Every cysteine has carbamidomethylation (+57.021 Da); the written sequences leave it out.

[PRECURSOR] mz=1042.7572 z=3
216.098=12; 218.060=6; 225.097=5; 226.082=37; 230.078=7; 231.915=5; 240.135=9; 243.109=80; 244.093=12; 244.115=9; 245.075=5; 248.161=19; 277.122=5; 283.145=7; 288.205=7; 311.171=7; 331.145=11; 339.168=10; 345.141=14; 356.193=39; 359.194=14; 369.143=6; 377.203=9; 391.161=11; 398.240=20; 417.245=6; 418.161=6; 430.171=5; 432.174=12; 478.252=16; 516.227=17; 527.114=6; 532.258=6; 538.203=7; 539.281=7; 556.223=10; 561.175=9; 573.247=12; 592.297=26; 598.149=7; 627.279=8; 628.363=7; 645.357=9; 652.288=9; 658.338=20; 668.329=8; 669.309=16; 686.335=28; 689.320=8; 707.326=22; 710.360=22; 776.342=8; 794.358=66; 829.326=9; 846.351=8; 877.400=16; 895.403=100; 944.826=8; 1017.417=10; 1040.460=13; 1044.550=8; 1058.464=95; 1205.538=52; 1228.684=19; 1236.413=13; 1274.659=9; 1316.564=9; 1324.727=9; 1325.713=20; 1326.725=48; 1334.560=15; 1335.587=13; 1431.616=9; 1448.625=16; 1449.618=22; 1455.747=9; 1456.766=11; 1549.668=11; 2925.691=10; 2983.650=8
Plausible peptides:
  NQLCGLCGNNDDESTNEFYTSDNTETK (99%)
Mods: only the fixed ones | Formula: C124H188N36O55S2 | Theoretical neutral mass: 3125.2462 Da | Error: +1.1 ppm | Backbone bonds with an ion: 19 of 26 | Measured neutral mass: 3125.250 Da | Stretches of unproven order: N1-Q2, G8-N9, N10-S14, T26-K27
Marked peaks: y8+ (895.40) | y9+ (1058.46) | b2+ (243.11) | y7+ (794.36) | y10+ (1205.54) | b3+ (356.19) | b2-NH3+ (226.08) | b6+ (686.34) | y5+ (592.30) | y12+ M+1 (1449.62) | y6+ (707.33) | a6+ (658.34) | y2+ (248.16) | b4+ (516.23) | y8-H2O+ (877.40) | y12+ (1448.63) | y4+ (478.25) | b6-NH3+ (669.31) | y11+ (1334.56) | y3-H2O+ (359.19) | internal-TNE (345.14) | y9-H2O+ (1040.46) | internal-TN (216.10) | internal-NE (244.09) | internal-ESTN (432.17) | b5+ (573.25) | y13+ (1549.67) | internal-NEF (391.16) | internal-LCG (331.15) | b3-NH3+ (339.17) | b5-NH3+ (556.22) | b9+ (1017.42) | y11-H2O+ (1316.56) | y3+ (377.20) | b7-NH3+ (829.33) | y12-NH3+ (1431.62) | y7-H2O+ (776.34) | b7+ (846.35) | b6-H2O+ (668.33) | y6-H2O+ (689.32) | internal-ND (230.08) | internal-CG (218.06) | internal-TSDN (418.16) | internal-DE (245.08) | b2-H2O+ (225.10)

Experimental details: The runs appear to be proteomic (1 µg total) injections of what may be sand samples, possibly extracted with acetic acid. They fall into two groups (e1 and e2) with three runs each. Proteolytic enzyme: trypsin. Fragmentation | HCD.